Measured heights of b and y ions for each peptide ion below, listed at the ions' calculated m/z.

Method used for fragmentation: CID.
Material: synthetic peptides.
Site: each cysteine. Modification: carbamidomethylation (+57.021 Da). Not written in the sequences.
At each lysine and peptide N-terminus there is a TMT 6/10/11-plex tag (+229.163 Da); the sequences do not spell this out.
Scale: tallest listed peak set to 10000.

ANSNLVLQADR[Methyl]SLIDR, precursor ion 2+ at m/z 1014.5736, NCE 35
415.250;200 "b2"
502.282;100 "b3"
600.838;400 "y10(2+)"
603.346;400 "y5"
616.325;300 "b4"
713.404;200 "b11(2+)"
729.409;600 "b5"
756.920;1000 "b12(2+)"
773.463;600 "y6"
807.452;100 "y14(2+)"
813.462;200 "b13(2+)"
828.478;900 "b6"
864.474;100 "y15(2+)"
870.004;100 "b14(2+)"
927.518;10000 "b15(2+)"
941.562;700 "b7"
959.527;200 "y8"
1069.620;500 "b8"
1140.657;300 "b9"
1255.684;3301 "b10"
1425.801;200 "b11"
1854.028;2000 "b15"

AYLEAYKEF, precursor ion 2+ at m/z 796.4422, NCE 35
301.207;2000 "b1"
464.271;3401 "b2"
577.355;2300 "b3"
649.381;6699 "b7(2+)"
652.387;2100 "y3"
706.397;5000 "b4"
713.903;10000 "b8(2+)"
777.434;2300 "b5"
815.450;2200 "y4"
886.487;4800 "y5"
940.498;1700 "b6"
1015.530;3601 "y6"
1128.614;3000 "y7"
1291.677;2900 "y8"

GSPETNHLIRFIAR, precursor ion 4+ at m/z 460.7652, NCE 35
175.119;930 "y1"
246.156;465 "y2"
287.192;698 "b1"
331.708;930 "y5(2+)"
342.550;5117 "y8(3+)"
359.240;930 "y3"
374.224;5581 "b2"
380.565;1163 "y9(3+)"
388.250;4187 "y6(2+)"
414.247;5815 "y10(3+)"
444.793;10000 "y7(2+)"
445.584;7207 "b10(3+)"
471.276;465 "b3"
476.738;2094 "b7(2+)"
489.612;1395 "y12(3+)"
494.607;930 "b11(3+)"
506.309;2094 "y4"
513.322;6279 "y8(2+)"
518.623;698 "y13(3+)"
532.302;2791 "b12(3+)"
533.280;1395 "b8(2+)"
555.981;1860 "b13(3+)"
570.343;7207 "y9(2+)"
589.822;1163 "b9(2+)"
600.319;5347 "b4"
620.867;9067 "y10(2+)"
662.410;233 "y5"
667.873;465 "b10(2+)"
685.389;930 "y11(2+)"
701.367;698 "b5"
733.915;233 "y12(2+)"
797.949;233 "b12(2+)"
815.410;930 "b6"

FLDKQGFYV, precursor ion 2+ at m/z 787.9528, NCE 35
377.239;1200 "b1"
481.807;400 "b4(2+)"
490.323;1000 "b2"
545.837;2200 "b5(2+)"
574.347;2700 "b6(2+)"
605.350;8398 "b3"
647.882;10000 "b7(2+)"
729.413;9902 "b8(2+)"
962.608;300 "b4"
970.556;7202 "y6"
1085.583;1200 "y7"
1090.666;200 "b5"
1147.688;200 "b6"
1198.667;1100 "y8"
1294.756;200 "b7"

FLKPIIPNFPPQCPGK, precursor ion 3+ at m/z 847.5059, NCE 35
376.276;2500 "y1"
377.239;500 "b1"
424.294;1000 "b3(2+)"
458.250;500 "y6(2+)"
490.323;500 "b2"
506.776;8501 "y7(2+)"
529.362;3000 "b5(2+)"
530.350;3999 "y3"
580.310;1000 "y8(2+)"
585.904;10000 "b6(2+)"
685.858;6001 "y10(2+)"
690.381;2000 "y4"
691.452;3000 "b8(2+)"
742.400;1000 "y11(2+)"
764.986;7002 "b9(2+)"
798.942;1000 "y12(2+)"
813.513;2500 "b10(2+)"
818.439;1000 "y5"
915.492;3000 "y6"
926.068;1000 "b12(2+)"
1006.084;1000 "b13(2+)"
1012.545;5498 "y7"
1057.717;500 "b5"
1082.640;500 "y15(2+)"
1083.121;500 "b15(2+)"
1159.613;500 "y8"
1170.802;5000 "b6"
1370.709;2500 "y10"
1381.897;500 "b8"
1528.966;3000 "b9"